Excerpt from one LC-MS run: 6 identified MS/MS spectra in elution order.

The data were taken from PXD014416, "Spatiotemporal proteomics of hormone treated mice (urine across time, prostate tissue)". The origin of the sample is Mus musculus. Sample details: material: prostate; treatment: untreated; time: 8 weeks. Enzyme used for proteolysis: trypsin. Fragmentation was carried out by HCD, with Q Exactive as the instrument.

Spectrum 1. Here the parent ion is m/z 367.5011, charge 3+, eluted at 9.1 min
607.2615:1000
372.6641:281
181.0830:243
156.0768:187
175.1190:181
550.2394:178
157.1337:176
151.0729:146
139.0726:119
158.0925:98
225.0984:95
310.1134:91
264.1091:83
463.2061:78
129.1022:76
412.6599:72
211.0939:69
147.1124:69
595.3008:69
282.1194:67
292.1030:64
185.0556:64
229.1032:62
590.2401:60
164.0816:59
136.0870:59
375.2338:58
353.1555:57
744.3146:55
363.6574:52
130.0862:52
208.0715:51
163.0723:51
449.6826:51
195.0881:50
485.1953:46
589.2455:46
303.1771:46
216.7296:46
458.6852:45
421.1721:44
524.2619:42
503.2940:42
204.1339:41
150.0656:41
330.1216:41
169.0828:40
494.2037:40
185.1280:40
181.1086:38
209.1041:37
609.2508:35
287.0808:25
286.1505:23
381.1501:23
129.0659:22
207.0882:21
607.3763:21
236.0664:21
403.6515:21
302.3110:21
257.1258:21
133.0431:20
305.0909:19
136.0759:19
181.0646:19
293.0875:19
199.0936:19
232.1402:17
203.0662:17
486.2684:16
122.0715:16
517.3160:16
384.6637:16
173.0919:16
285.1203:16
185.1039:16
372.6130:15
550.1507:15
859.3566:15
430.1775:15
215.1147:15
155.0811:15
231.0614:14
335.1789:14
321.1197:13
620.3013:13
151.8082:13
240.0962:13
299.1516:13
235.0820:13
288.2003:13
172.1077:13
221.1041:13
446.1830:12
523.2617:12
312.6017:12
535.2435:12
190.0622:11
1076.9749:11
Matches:
#1 LAGN(deam)HGSC(cam)AGR, almost certain, 99%
Precursor error: -1.3 ppm
Matched intensity: 53%
Precursor neutral mass: 1099.481 Da
Assignments: 129.0659 = internal AG; 133.0431 = imm. C(cam); 157.1337 = a2+; 158.0925 = y1-NH3+; 175.1190 = y1+; 185.1280 = b2+; 195.0881 = internal HG; 215.1147 = y2-NH3+; 232.1402 = y2+; 264.1091 = internal HGS-H2O; 282.1194 = internal HGS; 286.1505 = y3-NH3+; 287.0808 = internal GSC(cam)-H2O; 303.1771 = y3+; 305.0909 = internal GSC(cam); 310.1134 = internal GN(deam)H; 363.6574 = y7-H2O++; 372.6641 = y7++; 381.1501 = internal AGN(deam)H; 421.1721 = y8-H2O++; 430.1775 = y8++; 446.1830 = y4-NH3+; 449.6826 = y9-H2O++; 458.6852 = y9++; 463.2061 = y4+; 485.1953 = y10-H2O++; 494.2037 = y10++; 550.2394 = y5+; 589.2455 = y6-H2O+; 590.2401 = y6-NH3+; 607.2615 = y6+; 744.3146 = y7+; 859.3566 = y8+

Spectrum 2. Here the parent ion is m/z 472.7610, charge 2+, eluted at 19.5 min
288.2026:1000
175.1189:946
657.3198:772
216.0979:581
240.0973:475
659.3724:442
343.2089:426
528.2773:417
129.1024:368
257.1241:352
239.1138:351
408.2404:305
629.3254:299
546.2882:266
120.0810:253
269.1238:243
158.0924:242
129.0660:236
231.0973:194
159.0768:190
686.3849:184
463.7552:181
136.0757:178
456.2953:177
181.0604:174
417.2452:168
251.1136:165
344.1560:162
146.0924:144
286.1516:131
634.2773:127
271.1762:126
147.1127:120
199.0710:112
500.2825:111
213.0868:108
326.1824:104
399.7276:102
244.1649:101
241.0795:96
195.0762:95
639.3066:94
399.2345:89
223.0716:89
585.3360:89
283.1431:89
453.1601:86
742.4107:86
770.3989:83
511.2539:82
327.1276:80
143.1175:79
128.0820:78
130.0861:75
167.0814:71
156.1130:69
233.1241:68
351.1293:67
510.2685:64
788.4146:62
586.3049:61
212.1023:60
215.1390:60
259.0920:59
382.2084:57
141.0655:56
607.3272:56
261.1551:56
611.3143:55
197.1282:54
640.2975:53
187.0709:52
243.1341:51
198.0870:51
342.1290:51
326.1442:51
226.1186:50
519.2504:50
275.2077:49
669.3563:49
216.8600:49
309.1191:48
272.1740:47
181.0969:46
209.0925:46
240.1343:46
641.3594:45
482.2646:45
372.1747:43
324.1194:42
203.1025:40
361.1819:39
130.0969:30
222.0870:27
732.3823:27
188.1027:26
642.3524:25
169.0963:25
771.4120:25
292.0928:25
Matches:
#1 ERIEEIR, highly likely, 90%
Precursor error: -1.3 ppm
Matched intensity: 47%
Precursor neutral mass: 943.507 Da
Assignments: 158.0924 = y1-NH3+; 175.1189 = y1+; 215.1390 = internal IE-CO; 231.0973 = internal EE-CO; 241.0795 = internal EE-H2O; 243.1341 = internal IE; 259.0920 = internal EE; 269.1238 = b2-NH3+; 271.1762 = y2-NH3+; 286.1516 = b2+; 288.2026 = y2+; 372.1747 = internal IEE; 382.2084 = b3-NH3+; 399.2345 = b3+; 399.7276 = y6-NH3++; 408.2404 = y6++; 417.2452 = y3+; 463.7552 = prec-H2O++; 500.2825 = a4+; 510.2685 = b4-H2O+; 511.2539 = b4-NH3+; 528.2773 = b4+; 546.2882 = y4+; 629.3254 = a5+; 639.3066 = b5-H2O+; 640.2975 = b5-NH3+; 641.3594 = y5-H2O+; 657.3198 = b5+; 659.3724 = y5+; 742.4107 = a6+; 770.3989 = b6+

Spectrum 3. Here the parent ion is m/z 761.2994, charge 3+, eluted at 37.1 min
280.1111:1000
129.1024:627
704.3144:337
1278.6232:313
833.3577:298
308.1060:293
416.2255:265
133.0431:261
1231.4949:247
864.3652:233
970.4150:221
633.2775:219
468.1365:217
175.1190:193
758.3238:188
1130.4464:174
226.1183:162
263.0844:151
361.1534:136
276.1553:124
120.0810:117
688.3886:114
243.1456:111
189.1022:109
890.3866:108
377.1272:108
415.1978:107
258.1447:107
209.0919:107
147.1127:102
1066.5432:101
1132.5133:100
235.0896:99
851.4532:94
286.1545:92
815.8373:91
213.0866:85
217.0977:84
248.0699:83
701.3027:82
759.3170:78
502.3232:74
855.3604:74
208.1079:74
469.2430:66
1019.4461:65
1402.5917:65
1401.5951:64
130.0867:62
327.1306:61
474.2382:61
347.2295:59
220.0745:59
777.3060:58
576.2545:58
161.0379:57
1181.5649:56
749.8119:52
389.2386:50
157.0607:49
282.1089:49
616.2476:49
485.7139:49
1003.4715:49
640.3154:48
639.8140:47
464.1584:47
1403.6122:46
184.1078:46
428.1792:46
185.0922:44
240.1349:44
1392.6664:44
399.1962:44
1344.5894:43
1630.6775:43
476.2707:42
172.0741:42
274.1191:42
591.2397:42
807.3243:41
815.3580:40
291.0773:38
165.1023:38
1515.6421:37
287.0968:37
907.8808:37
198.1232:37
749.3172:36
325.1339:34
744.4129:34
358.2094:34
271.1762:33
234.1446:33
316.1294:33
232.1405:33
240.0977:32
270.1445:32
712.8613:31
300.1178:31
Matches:
#1 C(cam)FC(cam)SPN(deam)NGLTC(cam)HEAGC(cam)PSGR, highly likely, 90%
#2 C(cam)FC(cam)SPNN(deam)GLTC(cam)HEAGC(cam)PSGR, less likely, 5%
The fragments leave the site open.
Precursor error: -0.2 ppm
Matched intensity: 53%
Precursor neutral mass: 2280.876 Da
Assignments (first sequence): 120.0810 = imm. F; 133.0431 = a1+; 175.1190 = y1+; 185.0922 = internal SP; 213.0866 = internal PN(deam); 220.0745 = internal C(cam)S-CO; 232.1405 = y2+; 248.0699 = internal C(cam)S; 280.1111 = a2+; 282.1089 = internal SPN(deam)-H2O; 287.0968 = internal N(deam)NG; 300.1178 = internal SPN(deam); 308.1060 = b2+; 327.1306 = internal PN(deam)N; 399.1962 = y4-NH3+; 416.2255 = y4+; 468.1365 = b3+; 485.7139 = y9++; 576.2545 = y5+; 616.2476 = y11++; 633.2775 = y6+; 701.3027 = y13++; 704.3144 = y7+; 749.3172 = y14-H2O++; 749.8119 = y14-NH3++; 758.3238 = y14++; 807.3243 = y15-NH3++; 815.8373 = y15++; 833.3577 = y8+; 855.3604 = y16-H2O++; 864.3652 = y16++; 907.8808 = y17++; 970.4150 = y9+; 1130.4464 = y10+; 1231.4949 = y11+; 1344.5894 = y12+; 1401.5951 = y13+; 1402.5917 = y13+ M+1; 1515.6421 = y14+; 1630.6775 = y15+

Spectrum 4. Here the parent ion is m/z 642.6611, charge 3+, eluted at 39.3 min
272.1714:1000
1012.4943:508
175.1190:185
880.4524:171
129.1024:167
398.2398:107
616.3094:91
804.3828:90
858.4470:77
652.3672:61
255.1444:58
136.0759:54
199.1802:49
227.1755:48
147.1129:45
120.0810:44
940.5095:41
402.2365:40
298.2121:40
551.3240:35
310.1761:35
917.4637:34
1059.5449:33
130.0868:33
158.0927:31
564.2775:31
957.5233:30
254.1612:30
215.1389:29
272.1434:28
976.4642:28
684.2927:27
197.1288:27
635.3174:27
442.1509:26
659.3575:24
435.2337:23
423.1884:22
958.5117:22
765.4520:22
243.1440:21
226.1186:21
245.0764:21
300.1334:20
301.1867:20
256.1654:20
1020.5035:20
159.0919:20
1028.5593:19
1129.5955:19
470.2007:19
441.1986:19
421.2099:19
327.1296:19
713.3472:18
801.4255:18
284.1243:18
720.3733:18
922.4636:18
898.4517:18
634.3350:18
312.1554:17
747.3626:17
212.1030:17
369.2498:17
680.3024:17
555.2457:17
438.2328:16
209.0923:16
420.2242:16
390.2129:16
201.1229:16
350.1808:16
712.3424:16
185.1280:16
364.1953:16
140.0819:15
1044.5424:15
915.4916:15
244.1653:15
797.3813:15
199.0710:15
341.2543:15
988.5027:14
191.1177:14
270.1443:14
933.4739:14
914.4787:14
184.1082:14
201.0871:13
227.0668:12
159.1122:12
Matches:
#1 KNPNDDLTAVGGKPEGWK, highly likely, 90%
Precursor error: -1.5 ppm
Matched intensity: 15%
Precursor neutral mass: 1924.961 Da
Assignments: 129.1024 = y1-H2O+; 130.0868 = y1-NH3+; 147.1129 = y1+; 159.0919 = imm. W; 226.1186 = b2-NH3+; 243.1440 = b2+; 364.1953 = y6-NH3++; 390.2129 = y3+; 421.2099 = y8-NH3++; 441.1986 = b8-NH3++; 616.3094 = y5+; 684.2927 = b6+; 797.3813 = b7+; 801.4255 = y7+; 858.4470 = y8+; 957.5233 = y9+; 1028.5593 = y10+; 1129.5955 = y11+

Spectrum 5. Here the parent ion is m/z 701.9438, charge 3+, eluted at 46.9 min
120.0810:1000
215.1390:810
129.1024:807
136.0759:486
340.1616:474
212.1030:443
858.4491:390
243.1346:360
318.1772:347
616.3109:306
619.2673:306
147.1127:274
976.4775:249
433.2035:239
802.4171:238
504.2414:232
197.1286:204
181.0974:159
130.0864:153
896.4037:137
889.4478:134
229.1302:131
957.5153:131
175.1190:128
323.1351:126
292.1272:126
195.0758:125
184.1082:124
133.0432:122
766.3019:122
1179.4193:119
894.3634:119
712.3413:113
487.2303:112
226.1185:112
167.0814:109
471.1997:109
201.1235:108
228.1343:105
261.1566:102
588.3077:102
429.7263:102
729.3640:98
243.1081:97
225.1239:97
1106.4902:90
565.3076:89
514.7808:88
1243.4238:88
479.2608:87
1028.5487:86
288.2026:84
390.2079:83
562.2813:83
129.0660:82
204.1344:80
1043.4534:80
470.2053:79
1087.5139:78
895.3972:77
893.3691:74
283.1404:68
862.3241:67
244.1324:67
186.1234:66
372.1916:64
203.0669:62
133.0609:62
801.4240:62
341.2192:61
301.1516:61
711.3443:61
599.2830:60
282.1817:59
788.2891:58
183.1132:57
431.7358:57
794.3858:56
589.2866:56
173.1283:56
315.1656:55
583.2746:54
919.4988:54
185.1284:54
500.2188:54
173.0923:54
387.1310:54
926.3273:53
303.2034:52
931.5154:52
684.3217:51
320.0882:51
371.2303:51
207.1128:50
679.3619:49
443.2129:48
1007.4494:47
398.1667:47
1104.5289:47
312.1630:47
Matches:
#1 EIFPNQMSDDC(cam)M(ox)DADGNK isolated at M+1, almost certain, 99%
Matched intensity: 46%
Precursor neutral mass: 2102.810 Da (M+1 peak)
Assignments: 120.0810 = imm. F; 129.1024 = y1-H2O+; 130.0864 = y1-NH3+; 133.0432 = imm. C(cam); 147.1127 = y1+; 215.1390 = a2+; 225.1239 = b2-H2O+; 243.1346 = b2+; 244.1324 = y2-NH3+; 261.1566 = y2+; 301.1516 = y3-NH3+; 318.1772 = y3+; 340.1616 = internal PNQ; 372.1916 = b3-H2O+; 390.2079 = b3+; 433.2035 = y4+; 471.1997 = internal PNQM; 487.2303 = internal FPNQ; 504.2414 = y5+; 619.2673 = y6+; 711.3443 = b6-H2O+; 712.3413 = b6-NH3+; 729.3640 = b6+; 766.3019 = y7+; 926.3273 = y8+; 1179.4193 = y11-CH4SO+; 1243.4238 = y11+

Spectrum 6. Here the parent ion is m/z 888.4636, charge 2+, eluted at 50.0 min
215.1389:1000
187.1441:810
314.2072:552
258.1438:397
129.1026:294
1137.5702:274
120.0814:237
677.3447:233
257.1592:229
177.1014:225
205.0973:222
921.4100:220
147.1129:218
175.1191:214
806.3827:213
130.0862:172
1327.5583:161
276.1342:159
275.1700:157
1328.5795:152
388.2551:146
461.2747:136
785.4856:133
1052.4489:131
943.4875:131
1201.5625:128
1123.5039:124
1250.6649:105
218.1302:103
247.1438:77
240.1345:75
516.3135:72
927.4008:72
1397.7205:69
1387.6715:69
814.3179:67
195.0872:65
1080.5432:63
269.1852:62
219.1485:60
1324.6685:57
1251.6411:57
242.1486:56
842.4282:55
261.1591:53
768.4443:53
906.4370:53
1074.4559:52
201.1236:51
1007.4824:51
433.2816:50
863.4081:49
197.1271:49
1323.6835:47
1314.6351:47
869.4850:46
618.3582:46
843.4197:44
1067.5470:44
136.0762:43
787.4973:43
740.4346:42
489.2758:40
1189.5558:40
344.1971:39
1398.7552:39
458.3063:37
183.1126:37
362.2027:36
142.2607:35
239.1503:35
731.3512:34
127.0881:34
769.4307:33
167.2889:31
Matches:
#1 TLVFLGHTNM(ox)EQIQK isolated at M+1, almost certain, 99%
Matched intensity: 61%
Precursor neutral mass: 1774.913 Da (M+1 peak)
Assignments: 120.0814 = imm. F; 129.1026 = y1-H2O+; 130.0862 = y1-NH3+; 147.1129 = y1+; 187.1441 = a2+; 195.0872 = internal GH; 197.1271 = b2-H2O+; 215.1389 = b2+; 219.1485 = internal VF-CO; 242.1486 = internal QI; 247.1438 = internal VF; 257.1592 = y2-H2O+; 258.1438 = y2-NH3+; 261.1591 = internal FL; 275.1700 = y2+; 314.2072 = b3+; 388.2551 = y3+; 433.2816 = a4+; 461.2747 = b4+; 516.3135 = y4+; 731.3512 = y12++; 768.4443 = b7+; 869.4850 = b8+; 906.4370 = y7+; 943.4875 = y8-CH4SO+; 1007.4824 = y8+; 1080.5432 = y9-CH4SO+; 1137.5702 = y10-CH4SO+; 1201.5625 = y10+; 1314.6351 = y11+; 1387.6715 = b12+; 1397.7205 = y12-CH4SO+